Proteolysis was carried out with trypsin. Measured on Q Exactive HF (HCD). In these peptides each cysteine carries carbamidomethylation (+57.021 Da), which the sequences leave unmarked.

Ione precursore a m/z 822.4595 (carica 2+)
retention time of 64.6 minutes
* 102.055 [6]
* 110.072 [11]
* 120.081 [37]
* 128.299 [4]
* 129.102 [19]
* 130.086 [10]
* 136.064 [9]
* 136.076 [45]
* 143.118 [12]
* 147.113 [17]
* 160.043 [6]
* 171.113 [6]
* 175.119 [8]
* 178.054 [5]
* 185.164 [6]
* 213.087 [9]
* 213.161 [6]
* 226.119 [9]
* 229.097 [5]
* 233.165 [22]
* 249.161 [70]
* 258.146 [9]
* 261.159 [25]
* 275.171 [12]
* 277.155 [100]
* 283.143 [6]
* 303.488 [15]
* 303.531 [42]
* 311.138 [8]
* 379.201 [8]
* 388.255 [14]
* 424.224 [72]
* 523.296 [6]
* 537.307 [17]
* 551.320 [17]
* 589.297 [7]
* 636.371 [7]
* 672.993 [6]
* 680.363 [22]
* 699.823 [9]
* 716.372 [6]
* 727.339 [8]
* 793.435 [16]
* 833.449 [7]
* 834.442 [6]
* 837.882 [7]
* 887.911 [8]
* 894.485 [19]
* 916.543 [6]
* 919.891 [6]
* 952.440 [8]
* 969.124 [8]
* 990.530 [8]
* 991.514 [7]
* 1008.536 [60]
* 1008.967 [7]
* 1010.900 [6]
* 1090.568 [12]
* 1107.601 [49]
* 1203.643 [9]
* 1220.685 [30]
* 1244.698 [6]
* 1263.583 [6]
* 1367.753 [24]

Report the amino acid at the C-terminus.
Lysine [K].

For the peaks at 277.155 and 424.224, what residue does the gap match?
A gap of 147.069 fits phenylalanine (F), residue mass 147.068.

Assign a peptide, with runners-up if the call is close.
{"LYFLVNTLEYLQK": "99%"}

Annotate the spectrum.
immonium E = 102.055 | immonium F = 120.081 | y1-H2O = 129.102 | y1-NH3 = 130.086 | immonium Y = 136.076 | y1 = 147.113 | int. LV-CO = 185.164 | int. LV = 213.161 | int. FL-CO = 233.165 | a2 = 249.161 | y2-NH3 = 258.146 | int. FL = 261.159 | y2 = 275.171 | b2 = 277.155 | int. YF-CO = 283.143 | int. YF = 311.138 | y3 = 388.255 | b3 = 424.224 | b4 = 537.307 | y4 = 551.320 | b5 = 636.371 | y5 = 680.363 | b7-H2O = 833.449 | b7-NH3 = 834.442 | y7 = 894.485 | y8-H2O = 990.530 | y8-NH3 = 991.514 | y8 = 1008.536 | y9-NH3 = 1090.568 | y9 = 1107.601 | y10 = 1220.685 | y11 = 1367.753